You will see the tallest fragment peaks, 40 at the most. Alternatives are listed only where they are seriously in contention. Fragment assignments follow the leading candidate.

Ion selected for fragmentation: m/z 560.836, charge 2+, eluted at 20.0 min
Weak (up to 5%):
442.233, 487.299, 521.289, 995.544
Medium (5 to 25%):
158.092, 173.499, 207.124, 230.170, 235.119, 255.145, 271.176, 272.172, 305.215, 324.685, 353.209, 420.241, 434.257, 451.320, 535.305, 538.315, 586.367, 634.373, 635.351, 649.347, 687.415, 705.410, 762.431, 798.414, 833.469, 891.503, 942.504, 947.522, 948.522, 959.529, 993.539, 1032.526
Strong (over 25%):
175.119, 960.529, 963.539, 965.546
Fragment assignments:
m/z 175.119: y1 +R
m/z 487.299: y5
m/z 586.367: y6 +V
m/z 687.415: y7 +T
m/z 434.257: b1 +[TMTpro]-E
m/z 535.305: b2 +T
m/z 634.373: b3 +V
m/z 705.410: b4 +A
m/z 762.431: b5 +G
m/z 833.469: b6 +A
m/z 158.092: y1-NH3
m/z 271.176: y2-NH3
m/z 305.215: tag ion
Matches:
1. [TMTpro]-ETVAGALR, probability 99%
Modified residues: a TMTpro tag on the N-terminus | Formula: C42[13C]7H86N12[15N]2O15 | Monoisotopic mass: 1119.6573 Da | Backbone bonds with an ion: 7 of 7 | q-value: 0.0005 | Order not fixed by the main ion series: none

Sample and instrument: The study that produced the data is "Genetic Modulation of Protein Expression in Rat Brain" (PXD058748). Organism of origin: Rattus norvegicus. Conditions of this sample: material: whole brain. Digestion of the proteins employed trypsin. Acquisition details: instrument Orbitrap Fusion, fragmentation HCD.